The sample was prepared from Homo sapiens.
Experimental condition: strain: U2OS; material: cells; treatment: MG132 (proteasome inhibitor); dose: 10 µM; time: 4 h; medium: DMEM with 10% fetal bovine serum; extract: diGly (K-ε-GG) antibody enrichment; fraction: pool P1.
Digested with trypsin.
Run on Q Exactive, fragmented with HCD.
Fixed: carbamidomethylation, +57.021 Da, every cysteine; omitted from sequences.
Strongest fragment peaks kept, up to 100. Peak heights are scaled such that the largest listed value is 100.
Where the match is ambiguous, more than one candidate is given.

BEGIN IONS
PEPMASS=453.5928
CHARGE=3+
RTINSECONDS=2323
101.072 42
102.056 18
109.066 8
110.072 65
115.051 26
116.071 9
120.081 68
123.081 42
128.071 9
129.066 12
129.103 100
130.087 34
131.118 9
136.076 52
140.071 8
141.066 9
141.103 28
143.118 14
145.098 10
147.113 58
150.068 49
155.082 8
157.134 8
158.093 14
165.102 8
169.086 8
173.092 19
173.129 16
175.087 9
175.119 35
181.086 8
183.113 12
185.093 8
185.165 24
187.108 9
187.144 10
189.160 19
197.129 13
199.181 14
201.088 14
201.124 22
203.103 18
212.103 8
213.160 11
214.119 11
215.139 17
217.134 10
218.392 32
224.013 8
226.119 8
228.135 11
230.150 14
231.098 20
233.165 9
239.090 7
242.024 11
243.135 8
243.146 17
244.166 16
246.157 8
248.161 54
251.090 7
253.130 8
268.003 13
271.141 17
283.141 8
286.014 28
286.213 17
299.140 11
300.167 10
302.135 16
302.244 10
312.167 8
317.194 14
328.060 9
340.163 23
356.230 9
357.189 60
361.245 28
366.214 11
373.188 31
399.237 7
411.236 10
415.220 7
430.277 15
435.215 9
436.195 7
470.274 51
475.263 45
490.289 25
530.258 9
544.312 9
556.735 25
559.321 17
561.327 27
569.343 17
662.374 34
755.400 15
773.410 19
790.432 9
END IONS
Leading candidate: NK(gg)LVQTAELTK
Posterior probability: 99%
Mass error: +0.0 ppm
Backbone bonds with an ion: 9 of 10
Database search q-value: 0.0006
Protein match: Glia maturation factor beta (GMFB, P60983)
Position in protein: 109-119
Taxon: Homo sapiens
Neutral mass: 1357.757 Da
Fragment ions: Imm-Q at 101.072 | Imm-E at 102.056 | y2-NH3^2+ at 116.071 | y1-H2O at 129.103 | y1-NH3 at 130.087 | y1 at 147.113 | y2-H2O at 230.150 | y2 at 248.161 | TAE internal at 302.135 | b2-NH3 at 340.163 | b2 at 357.189 | y3 at 361.245 | TAEL internal at 415.220 | b3 at 470.274 | y4 at 490.289 | y5 at 561.327 | b4 at 569.343 | y6 at 662.374 | y7-NH3 at 773.410 | y7 at 790.432